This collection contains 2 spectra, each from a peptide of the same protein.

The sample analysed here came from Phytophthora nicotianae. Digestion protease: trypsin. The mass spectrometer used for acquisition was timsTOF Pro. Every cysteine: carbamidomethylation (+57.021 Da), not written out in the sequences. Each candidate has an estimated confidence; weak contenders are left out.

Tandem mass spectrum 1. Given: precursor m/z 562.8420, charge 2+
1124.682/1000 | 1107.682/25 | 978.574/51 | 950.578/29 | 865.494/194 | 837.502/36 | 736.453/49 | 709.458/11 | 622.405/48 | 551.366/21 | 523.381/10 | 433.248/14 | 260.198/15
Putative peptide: RPAILANEIK, 99%
Ions assigned: 260.198 is y2, 551.366 is b5, 622.405 is b6, 736.453 is b7, 865.494 is b8, 433.248 is b8^2, 978.574 is b9, 950.578 is y9-H2O, 837.502 is a8, 1124.682 is precursor

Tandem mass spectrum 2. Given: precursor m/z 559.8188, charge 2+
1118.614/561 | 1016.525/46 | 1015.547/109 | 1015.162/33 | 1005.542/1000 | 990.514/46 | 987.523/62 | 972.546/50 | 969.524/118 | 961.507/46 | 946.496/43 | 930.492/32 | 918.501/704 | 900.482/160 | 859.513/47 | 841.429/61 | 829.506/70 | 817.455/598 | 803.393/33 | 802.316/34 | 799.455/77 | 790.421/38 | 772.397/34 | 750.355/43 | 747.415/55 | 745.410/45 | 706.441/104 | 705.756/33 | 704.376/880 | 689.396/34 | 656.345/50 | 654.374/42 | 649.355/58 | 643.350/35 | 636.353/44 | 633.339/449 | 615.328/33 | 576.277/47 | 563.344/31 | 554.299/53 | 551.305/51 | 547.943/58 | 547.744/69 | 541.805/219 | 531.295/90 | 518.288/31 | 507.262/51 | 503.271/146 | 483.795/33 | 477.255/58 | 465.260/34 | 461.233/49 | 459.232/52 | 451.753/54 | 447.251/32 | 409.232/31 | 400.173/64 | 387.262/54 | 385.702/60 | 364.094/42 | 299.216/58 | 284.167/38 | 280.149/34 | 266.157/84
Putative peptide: ISTLASVYHK, 98%
Ions assigned: 284.167 is y2, 633.339 is y5, 704.376 is y6, 817.455 is y7, 409.232 is y7^2, 918.501 is y8, 1005.542 is y9, 503.271 is y9^2, 615.328 is y5-H2O, 799.455 is y7-H2O, 900.482 is y8-H2O, 987.523 is y9-H2O, 654.374 is b7-H2O, 551.305 is precursor-NH3^2, 1118.614 is precursor

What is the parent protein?
Beta-adaptin protein C (AM587_10008994, W2P8X7).

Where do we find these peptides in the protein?
RPAILANEIK (328-337), ISTLASVYHK (582-591).

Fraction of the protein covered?
A total of 20 of 915 residues (2%).